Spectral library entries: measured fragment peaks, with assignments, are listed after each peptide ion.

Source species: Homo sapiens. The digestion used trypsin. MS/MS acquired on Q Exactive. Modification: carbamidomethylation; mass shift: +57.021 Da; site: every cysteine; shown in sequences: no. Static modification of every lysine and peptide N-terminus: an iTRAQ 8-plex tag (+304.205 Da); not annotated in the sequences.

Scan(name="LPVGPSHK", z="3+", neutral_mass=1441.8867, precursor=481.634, peaks={
    101.071: 37,
    101.088: 26,
    102.055: 46,
    104.053: 64,
    110.072: (999, "imm. H"),
    127.087: 55,
    129.102: 42,
    130.068: 34,
    132.068: 35,
    136.076: 43,
    139.087: 99,
    141.093: 156,
    141.102: 65,
    143.100: 239,
    145.100: 248,
    145.110: 108,
    147.108: 170,
    149.116: 71,
    153.108: 174,
    155.081: 45,
    156.076: 53,
    157.097: 75,
    158.081: 43,
    158.092: 36,
    159.104: 102,
    160.088: 223,
    161.110: 106,
    162.094: 228,
    163.098: 303,
    163.111: 160,
    165.117: 46,
    166.101: 29,
    169.133: 63,
    175.119: 141,
    175.628: 37,
    188.151: 26,
    195.088: 28,
    197.128: 30,
    201.183: 473,
    203.183: 182,
    205.190: 105,
    215.120: 28,
    219.193: 217,
    221.194: 95,
    221.637: 24,
    223.201: 51,
    225.098: 29,
    239.114: 60,
    254.150: (46, "int. PVG"),
    258.177: 37,
    259.093: 33,
    285.667: 32,
    294.691: (163, "y2++"),
    304.226: 66,
    305.208: 212,
    314.177: 128,
    323.220: 49,
    338.206: (32, "y3++"),
    349.715: 105,
    362.229: 27,
    363.712: 139,
    376.246: 31,
    386.733: (37, "y4++"),
    390.298: (85, "a1+"),
    404.276: 33,
    415.242: (88, "y5++"),
    417.242: 27,
    417.293: 36,
    418.293: (632, "b1+"),
    420.232: 30,
    429.231: 57,
    433.265: 26,
    434.251: 115,
    440.279: 84,
    442.270: 57,
    451.315: (426, "y1+"),
    459.795: 43,
    475.317: 24,
    507.275: 33,
    510.320: 45,
    513.304: (32, "y7++"),
    535.260: 28,
    549.279: 333,
    562.351: 24,
    570.333: 30,
    588.375: (64, "y2+"),
    614.408: (42, "b3+"),
    662.361: 56,
    671.441: (53, "b4+"),
    675.407: (51, "y3+"),
    715.428: 40,
    726.417: 27,
    745.399: 37,
    763.411: 24,
    816.464: 40,
    817.460: 46,
    818.477: 38,
    820.481: 85,
    829.483: (37, "y5+"),
    890.492: 29
})
How sure: secure, 99%

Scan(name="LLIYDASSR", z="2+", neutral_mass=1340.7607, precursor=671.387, peaks={
    101.088: 21,
    102.055: 24,
    104.053: 40,
    105.095: 35,
    110.072: 83,
    112.087: (24, "imm. R-NH3"),
    129.102: 50,
    136.076: (168, "imm. Y"),
    139.087: 156,
    141.093: 262,
    141.103: 105,
    143.100: 338,
    143.108: 58,
    145.100: 334,
    145.110: 202,
    147.109: 282,
    149.116: 131,
    157.097: 60,
    158.092: (117, "y1-NH3+"),
    159.104: 67,
    160.088: 72,
    161.110: 119,
    162.094: 53,
    163.098: 82,
    163.111: 148,
    165.117: 38,
    175.119: (304, "y1+"),
    183.149: 47,
    188.110: 38,
    188.149: 38,
    199.180: 43,
    201.183: 938,
    203.184: 380,
    205.190: 246,
    211.144: 18,
    215.121: 38,
    219.193: 443,
    221.194: 176,
    223.201: 112,
    227.175: 55,
    233.132: 53,
    245.125: (63, "y2-NH3+"),
    259.092: 24,
    279.098: 51,
    285.199: 37,
    304.228: 162,
    305.209: 347,
    319.184: 22,
    323.221: 56,
    332.155: (23, "y3-NH3+"),
    362.230: 19,
    390.298: (231, "a1+"),
    392.183: (43, "int. IYD"),
    402.210: (43, "y4-H2O+"),
    404.278: 73,
    417.291: 55,
    418.293: (999, "b1+"),
    420.220: (549, "y4+"),
    451.316: 440,
    503.382: (35, "a2+"),
    531.379: (195, "b2+"),
    535.248: (40, "y5+"),
    537.368: 92,
    538.349: 31,
    548.364: 46,
    562.352: 21,
    564.399: 22,
    565.363: 272,
    620.376: 37,
    621.417: 51,
    633.385: 84,
    635.383: 62,
    636.388: 78,
    644.463: (64, "b3+"),
    664.432: 116,
    678.445: 226,
    698.311: (98, "y6+"),
    704.384: 21,
    706.394: 45,
    721.447: 69,
    746.465: 47,
    777.516: 92,
    778.476: 125,
    803.480: 43,
    811.393: (120, "y7+"),
    891.551: 45,
    922.549: (39, "b5+"),
    924.439: 163,
    924.591: 74,
    925.477: 84,
    1035.562: 83,
    1037.564: 291,
    1039.546: 41,
    1121.575: 19,
    1123.587: 48,
    1195.683: 45,
    1197.675: 41,
    1198.663: 43,
    1199.686: 40,
    1264.745: 40
})
How sure: secure, 99%

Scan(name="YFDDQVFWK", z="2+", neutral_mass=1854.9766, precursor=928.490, peaks={
    101.071: (73, "imm. Q"),
    101.088: 52,
    103.088: 52,
    110.072: 255,
    126.055: 47,
    129.102: 47,
    136.076: (201, "imm. Y"),
    138.055: 49,
    139.087: 150,
    141.093: 256,
    141.102: 149,
    143.100: 325,
    143.108: 45,
    145.100: 260,
    145.110: 201,
    147.109: 344,
    149.117: 88,
    155.081: 51,
    157.097: 72,
    159.091: (144, "imm. W"),
    159.104: 125,
    160.087: 122,
    161.111: 122,
    162.095: 128,
    163.098: 130,
    163.111: 139,
    165.118: 52,
    167.081: 83,
    169.097: 49,
    169.133: 75,
    175.119: 98,
    183.114: 62,
    187.126: 44,
    188.110: 59,
    195.113: 59,
    197.129: 64,
    201.183: 999,
    203.184: 458,
    205.190: 182,
    211.144: 39,
    212.102: 43,
    212.139: 53,
    215.120: 44,
    217.134: 39,
    219.193: 450,
    221.194: 215,
    223.201: 108,
    226.119: 85,
    233.131: 76,
    244.092: 39,
    259.093: 52,
    264.134: 44,
    266.150: 50,
    294.179: 66,
    299.135: 37,
    304.230: 73,
    305.209: (261, "tag ion"),
    362.230: 65,
    365.218: 74,
    373.188: 54,
    374.231: 46,
    390.299: 47,
    404.277: 46,
    418.294: 200,
    420.238: 38,
    434.252: 128,
    436.250: 38,
    440.279: (129, "a1+"),
    451.315: (510, "y1+"),
    468.274: (276, "b1+"),
    482.311: 76,
    530.357: 42,
    547.342: 42,
    548.369: 168,
    578.304: 47,
    587.346: (38, "a2+"),
    587.892: 62,
    607.411: 62,
    615.338: (80, "b2+"),
    637.394: (132, "y2+"),
    677.380: 56,
    695.360: 71,
    730.368: (126, "b3+"),
    784.461: (98, "y3+"),
    806.410: 78,
    832.424: 97,
    845.396: (162, "b4+"),
    893.532: 81,
    894.517: 43,
    897.352: 115,
    903.500: 39,
    919.507: 111,
    931.489: 79,
    973.453: (152, "b5+"),
    1066.569: 61,
    1072.518: (99, "b6+"),
    1137.616: 70,
    1219.588: (70, "b7+"),
    1551.752: 51,
    1552.813: 48
})
How sure: secure, 99%